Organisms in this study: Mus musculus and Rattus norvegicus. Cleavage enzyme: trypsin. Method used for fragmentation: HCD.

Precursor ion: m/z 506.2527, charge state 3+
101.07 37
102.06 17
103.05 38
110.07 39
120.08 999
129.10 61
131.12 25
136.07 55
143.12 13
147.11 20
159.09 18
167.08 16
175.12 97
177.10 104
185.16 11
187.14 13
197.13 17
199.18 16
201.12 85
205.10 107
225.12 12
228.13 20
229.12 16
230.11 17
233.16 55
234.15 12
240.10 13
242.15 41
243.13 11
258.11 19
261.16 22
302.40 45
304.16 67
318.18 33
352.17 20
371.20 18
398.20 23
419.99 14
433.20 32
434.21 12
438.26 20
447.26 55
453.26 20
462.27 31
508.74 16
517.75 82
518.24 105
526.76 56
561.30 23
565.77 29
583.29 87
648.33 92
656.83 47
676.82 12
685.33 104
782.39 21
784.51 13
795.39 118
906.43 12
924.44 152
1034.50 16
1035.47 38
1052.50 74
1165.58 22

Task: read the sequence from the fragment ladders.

The precursor, m/z 506.2527 with charge state 3+, has neutral mass 1515.736 Da.

With water plus a proton (19.018) as the starting point, the y ladder from the C-terminus reads:
y1 175.12: +156.10 = R
y2 304.16: +129.04 = E
y3 433.20: +129.04 = E
y4 561.30: +128.10 = K
y5 648.33: +87.03 = S
y6 795.39: +147.06 = F
y7 924.44: +129.05 = E
y8 1052.50: +128.06 = Q
y9 1165.58: +113.08 = L/I
From the final y ion to the full peptide (MH+): 351.16 = residues left unassigned

b series | from N-terminus | start H+ (1.007):
b2 205.10: +204.09 = a gap (could be F + G, in either order)
b3 352.17: +147.07 = F

These steps get as far as [204.09 Da]FLQEFSKEER, leaving the gaps open. L is written for L/I.

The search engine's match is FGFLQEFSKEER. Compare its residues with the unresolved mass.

Gap 204.09 -> FG (204.090)
Calculated mass 1515.736 Da; observed 1515.736 Da.

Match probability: 99%
Fragment ions:
101.07 → imm. Q
102.06 → imm. E
120.08 → imm. F
175.12 → y1
177.10 → a2
205.10 → b2
230.11 → int. QE-CO
233.16 → int. FL-CO
240.10 → int. QE-H2O
242.15 → int. LQ
258.11 → int. QE
261.16 → int. FL
304.16 → y2
318.18 → int. GFL
352.17 → b3
371.20 → int. LQE
398.20 → y6++
433.20 → y3
434.21 → y3 isotope
517.75 → y8-H2O++
518.24 → y8-NH3++
526.76 → y8++
561.30 → y4
583.29 → y9++
648.33 → y5
656.83 → y10++
676.82 → y11-NH3++
685.33 → y11++
795.39 → y6
906.43 → y7-H2O
924.44 → y7
1034.50 → y8-H2O
1035.47 → y8-NH3
1052.50 → y8
1165.58 → y9